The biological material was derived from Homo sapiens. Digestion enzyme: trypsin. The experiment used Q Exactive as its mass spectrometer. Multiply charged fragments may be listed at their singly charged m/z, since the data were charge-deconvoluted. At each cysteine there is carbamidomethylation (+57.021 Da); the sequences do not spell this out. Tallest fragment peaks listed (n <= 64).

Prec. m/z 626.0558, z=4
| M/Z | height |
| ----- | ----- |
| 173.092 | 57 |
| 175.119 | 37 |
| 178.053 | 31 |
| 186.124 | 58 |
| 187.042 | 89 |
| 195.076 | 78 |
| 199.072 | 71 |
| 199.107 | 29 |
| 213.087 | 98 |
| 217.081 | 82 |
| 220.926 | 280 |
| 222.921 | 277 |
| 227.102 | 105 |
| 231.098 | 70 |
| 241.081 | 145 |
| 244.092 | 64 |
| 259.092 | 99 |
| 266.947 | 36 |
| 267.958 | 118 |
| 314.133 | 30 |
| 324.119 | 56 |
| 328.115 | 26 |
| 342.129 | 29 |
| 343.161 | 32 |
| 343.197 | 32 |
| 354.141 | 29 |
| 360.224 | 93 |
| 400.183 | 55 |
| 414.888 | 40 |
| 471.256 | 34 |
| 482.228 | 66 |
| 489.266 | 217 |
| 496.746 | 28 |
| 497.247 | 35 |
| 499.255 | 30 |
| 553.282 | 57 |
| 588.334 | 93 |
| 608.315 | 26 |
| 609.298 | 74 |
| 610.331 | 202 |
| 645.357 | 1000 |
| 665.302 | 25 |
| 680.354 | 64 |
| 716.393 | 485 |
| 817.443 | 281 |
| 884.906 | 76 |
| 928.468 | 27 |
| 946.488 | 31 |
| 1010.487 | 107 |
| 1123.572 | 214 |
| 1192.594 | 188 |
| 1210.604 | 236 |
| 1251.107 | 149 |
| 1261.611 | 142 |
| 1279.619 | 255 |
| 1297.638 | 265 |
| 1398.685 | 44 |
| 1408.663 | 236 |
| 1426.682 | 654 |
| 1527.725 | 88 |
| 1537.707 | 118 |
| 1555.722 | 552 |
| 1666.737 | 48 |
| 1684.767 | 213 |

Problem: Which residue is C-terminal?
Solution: K, lysine.

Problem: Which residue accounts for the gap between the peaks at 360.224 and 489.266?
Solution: Observed 129.042, residue mass 129.043, matched to glutamate (E).

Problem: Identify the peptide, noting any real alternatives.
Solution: {"KKSEHPESSLSSEEETAGVENVK": "99%"}

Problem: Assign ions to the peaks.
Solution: 173.092 [internal TA]; 199.072 [internal SE-18]; 199.107 [internal PE-28]; 213.087 [internal ET-18]; 217.081 [internal SE]; 227.102 [internal PE]; 231.098 [internal ET]; 241.081 [internal EE-18]; 244.092 [internal EN]; 259.092 [internal EE]; 314.133 [internal PES]; 343.161 [internal VEN]; 343.197 [y3-17]; 354.141 [internal SEH]; 360.224 [y3]; 400.183 [internal GVEN]; 471.256 [y4-18]; 489.266 [y4]; 496.746 [b9-18^2]; 553.282 [b10-18^2]; 588.334 [y5]; 610.331 [b5]; 645.357 [y6]; 716.393 [y7]; 817.443 [y8]; 928.468 [y9-18]; 946.488 [y9]; 1010.487 [b9]; 1123.572 [b10]; 1192.594 [b11-18]; 1210.604 [b11]; 1251.107 [precursor^2]; 1279.619 [b12-18]; 1297.638 [b12]; 1398.685 [a13]; 1408.663 [b13-18]; 1426.682 [b13]; 1527.725 [a14]; 1537.707 [b14-18]; 1555.722 [b14]; 1684.767 [b15]

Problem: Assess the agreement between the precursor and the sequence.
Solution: The mass error is +0.5 ppm, as the calculated m/z is 626.0555.